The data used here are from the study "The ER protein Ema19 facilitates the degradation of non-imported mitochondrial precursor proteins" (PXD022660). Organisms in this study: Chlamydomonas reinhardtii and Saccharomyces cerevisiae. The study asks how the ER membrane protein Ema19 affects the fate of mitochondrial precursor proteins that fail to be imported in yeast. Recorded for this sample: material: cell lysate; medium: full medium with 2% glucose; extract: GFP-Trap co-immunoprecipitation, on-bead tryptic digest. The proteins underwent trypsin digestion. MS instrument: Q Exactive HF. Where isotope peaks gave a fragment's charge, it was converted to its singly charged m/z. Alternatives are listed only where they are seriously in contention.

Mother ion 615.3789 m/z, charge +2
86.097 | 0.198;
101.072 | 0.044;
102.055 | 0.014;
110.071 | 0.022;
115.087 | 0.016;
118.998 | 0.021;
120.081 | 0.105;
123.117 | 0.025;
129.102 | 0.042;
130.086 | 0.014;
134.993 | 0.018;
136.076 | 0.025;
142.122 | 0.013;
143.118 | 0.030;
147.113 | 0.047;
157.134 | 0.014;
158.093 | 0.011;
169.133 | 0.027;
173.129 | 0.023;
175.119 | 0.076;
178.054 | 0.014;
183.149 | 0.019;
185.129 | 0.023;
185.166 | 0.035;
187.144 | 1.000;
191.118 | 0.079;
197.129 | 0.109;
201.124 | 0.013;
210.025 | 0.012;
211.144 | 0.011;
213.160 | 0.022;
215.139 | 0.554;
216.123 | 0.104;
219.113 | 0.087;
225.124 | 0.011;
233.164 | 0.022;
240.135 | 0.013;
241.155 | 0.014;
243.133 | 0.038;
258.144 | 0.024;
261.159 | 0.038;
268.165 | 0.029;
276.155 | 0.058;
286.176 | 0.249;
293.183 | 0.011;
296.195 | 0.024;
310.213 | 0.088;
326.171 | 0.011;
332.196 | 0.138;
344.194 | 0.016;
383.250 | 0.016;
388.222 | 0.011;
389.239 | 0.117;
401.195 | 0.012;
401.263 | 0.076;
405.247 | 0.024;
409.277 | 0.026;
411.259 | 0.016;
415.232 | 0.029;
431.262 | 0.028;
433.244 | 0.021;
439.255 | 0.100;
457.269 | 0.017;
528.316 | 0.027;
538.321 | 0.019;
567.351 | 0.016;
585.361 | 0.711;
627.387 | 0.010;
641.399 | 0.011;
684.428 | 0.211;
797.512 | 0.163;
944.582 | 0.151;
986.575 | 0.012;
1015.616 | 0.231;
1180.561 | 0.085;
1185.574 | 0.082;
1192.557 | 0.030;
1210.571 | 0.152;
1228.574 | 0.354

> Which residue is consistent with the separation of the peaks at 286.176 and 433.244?
The gap amounts to 147.068; the matching residue is phenylalanine (F) at residue mass 147.068.

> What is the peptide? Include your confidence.
TLAFLVPVIEK (confidence 99%)

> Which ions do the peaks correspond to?
147.113: y1
276.155: y2
389.239: y3
585.361: y5
293.183: y5++
684.428: y6
797.512: y7
944.582: y8
1015.616: y9
215.139: b2
286.176: b3
433.244: b4
129.102: y1-H2O
130.086: y1-NH3
258.144: y2-H2O
567.351: y5-H2O
197.129: b2-H2O
268.165: b3-H2O
415.232: b4-H2O
528.316: b5-H2O
627.387: b6-H2O
187.144: a2
405.247: a4
157.134: internal LA-CO
185.129: internal LA
185.166: internal LV-CO
191.118: internal AF-CO
213.160: internal LV
219.113: internal AF
225.124: internal IE-H2O
233.164: internal FL-CO
243.133: internal IE
261.159: internal FL
296.195: internal VPV
310.213: internal LVP
332.196: internal LAF
431.262: internal AFLV
439.255: internal PVIE
86.097: imm L/I
102.055: imm E
120.081: imm F

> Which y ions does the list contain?
y1, y2, y3, y5, y6, y7, y8 and y9.

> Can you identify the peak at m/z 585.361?
Ion: y5. m/z: 585.361. Corresponds to the last 5 residues (PVIEK), charge 1+.

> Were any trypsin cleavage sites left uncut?
Count: 0.